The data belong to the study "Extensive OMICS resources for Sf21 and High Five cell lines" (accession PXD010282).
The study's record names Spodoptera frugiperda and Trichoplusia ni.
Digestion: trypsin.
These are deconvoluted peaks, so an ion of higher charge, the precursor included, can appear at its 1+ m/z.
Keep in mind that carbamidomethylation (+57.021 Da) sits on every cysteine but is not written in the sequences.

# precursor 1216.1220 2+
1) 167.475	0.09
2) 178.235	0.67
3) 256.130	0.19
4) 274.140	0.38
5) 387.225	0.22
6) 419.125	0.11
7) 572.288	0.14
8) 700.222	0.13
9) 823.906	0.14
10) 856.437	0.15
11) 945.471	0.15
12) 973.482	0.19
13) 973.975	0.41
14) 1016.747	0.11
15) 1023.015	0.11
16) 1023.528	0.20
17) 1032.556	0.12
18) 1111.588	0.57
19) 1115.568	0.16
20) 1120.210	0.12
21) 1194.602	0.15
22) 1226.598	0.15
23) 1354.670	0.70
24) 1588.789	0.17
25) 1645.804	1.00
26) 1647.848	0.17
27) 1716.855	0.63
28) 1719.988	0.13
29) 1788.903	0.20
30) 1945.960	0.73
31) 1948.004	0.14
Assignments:
256.130 b3-H2O
274.140 b3
387.225 b4
572.288 y4
856.437 y8
973.482 y21 2+
973.975 y21 2+ M+1
1023.015 y22 2+
1023.528 y10-NH3
1111.588 y11
1226.598 y12
1354.670 y14
1588.789 y16
1645.804 y17
1716.855 y18
1788.903 b21
1945.960 y21
Ranked matches: {"TTALVGTAAGPHGADALAAAAASFYR": "90%"}
Modifications: none | Elemental formula: C107H167N31O34 | Calculated monoisotopic mass: 2430.2292 Da | Precursor mass error: +0.1 ppm | Bond coverage: 12 of 25 | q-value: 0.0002 | Protein's organism: Trichoplusia ni | Observed mass: 2430.229 Da | Stretches of unproven order: T1-A3, G6-A8, P11-H12, G13-A14, A16-A18, S23-R26